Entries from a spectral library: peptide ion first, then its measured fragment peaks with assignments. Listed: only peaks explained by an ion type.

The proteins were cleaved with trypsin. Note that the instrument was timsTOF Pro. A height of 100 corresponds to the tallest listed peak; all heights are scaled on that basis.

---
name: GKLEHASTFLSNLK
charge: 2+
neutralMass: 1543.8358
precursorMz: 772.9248
ions:
  260.198: 8  # y2
  271.215: 2  # a3
  299.207: 2  # b3
  315.165: 3  # internal LSN
  357.212: 2  # y3-NH3
  425.181: 2  # internal EHAS
  428.244: 3  # b4
  559.306: 5  # y10++
  565.308: 4  # b5
  574.367: 4  # y5
  577.802: 2  # b11-NH3++
  623.825: 3  # y11++
  634.814: 3  # b12-NH3++
  636.346: 7  # b6
  822.459: 3  # y7
  909.505: 5  # y8
  980.545: 7  # y9
  1359.739: 10  # y12
  1544.838: 100  # precursor
Estimated confidence: very strong, 99%

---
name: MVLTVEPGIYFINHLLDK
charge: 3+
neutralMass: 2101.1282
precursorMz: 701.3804
ions:
  231.117: 15  # b2
  344.201: 22  # b3
  427.236: 10  # b4-H2O
  431.226: 5  # internal PGIY
  443.251: 14  # internal LTVE
  488.301: 5  # y4
  526.304: 16  # b5-H2O
  544.324: 8  # b5
  581.810: 15  # y9++
  625.371: 15  # y5
  638.361: 7  # y10++
  706.884: 6  # y12-NH3++
  739.408: 47  # y6
  770.923: 29  # y13-H2O++
  771.412: 11  # y13-NH3++
  852.490: 23  # y7
  999.561: 31  # y8
  1429.779: 100  # y12
  1558.823: 26  # y13
  1758.927: 12  # y15
Estimated confidence: very strong, 99%

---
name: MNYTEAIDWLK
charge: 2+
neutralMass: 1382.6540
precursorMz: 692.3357
ions:
  229.068: 13  # b2-NH3
  246.094: 51  # b2
  300.172: 6  # internal WL
  302.136: 6  # internal TEA
  409.156: 32  # b3
  415.200: 23  # internal IDW
  446.277: 64  # y3
  465.195: 18  # internal YTEA
  492.189: 15  # b4-H2O
  493.174: 36  # b4-NH3
  543.295: 6  # y4-H2O
  544.272: 6  # y4-NH3
  561.302: 100  # y4
  674.383: 48  # y5
  745.426: 71  # y6
  874.461: 88  # y7
  975.515: 66  # y8
  1120.579: 7  # y9-H2O
  1138.577: 38  # y9
  1252.629: 7  # y10
Estimated confidence: very strong, 99%

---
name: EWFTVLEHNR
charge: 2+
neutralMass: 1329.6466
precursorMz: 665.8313
ions:
  272.131: 6  # y2-NH3
  288.135: 32  # a2
  289.166: 14  # y2
  298.118: 12  # b2-H2O
  316.132: 25  # b2
  409.189: 8  # y3-NH3
  426.220: 23  # y3
  463.203: 7  # b3
  508.266: 11  # y8++
  537.250: 12  # y4-H2O
  546.236: 33  # b4-H2O
  555.258: 30  # y4
  564.239: 14  # b4
  645.312: 19  # b5-H2O
  650.329: 7  # y5-H2O
  651.314: 20  # y5-NH3
  656.826: 22  # precursor-H2O++
  663.311: 6  # b5
  668.345: 100  # y5
  750.398: 15  # y6-NH3
  767.413: 64  # y6
  776.404: 9  # b6
  868.464: 69  # y7
  997.510: 9  # y8-H2O
  998.494: 9  # y8-NH3
  1015.527: 93  # y8
Estimated confidence: very strong, 99%

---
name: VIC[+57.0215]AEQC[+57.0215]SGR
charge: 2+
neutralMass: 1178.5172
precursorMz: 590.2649
ions:
  213.164: 3  # b2
  232.077: 6  # internal C[+57.0215]A
  274.121: 2  # internal IC[+57.0215]
  302.148: 1  # y3-NH3
  319.174: 4  # y3
  345.161: 4  # internal IC[+57.0215]A
  345.198: 2  # a3
  373.191: 11  # b3
  444.228: 2  # b4
  461.194: 1  # y4-H2O
  462.174: 1  # y4-NH3
  479.202: 18  # y4
  489.180: 4  # internal C[+57.0215]AEQ
  573.275: 2  # b5
  607.260: 31  # y5
  718.296: 2  # y6-H2O
  719.268: 2  # y6-NH3
  736.305: 38  # y6
  790.303: 2  # y7-NH3
  807.343: 56  # y7
  949.355: 17  # y8-H2O
  950.342: 2  # y8-NH3
  967.370: 100  # y8
  1080.455: 8  # y9
  1179.521: 5  # precursor
Estimated confidence: very strong, 99%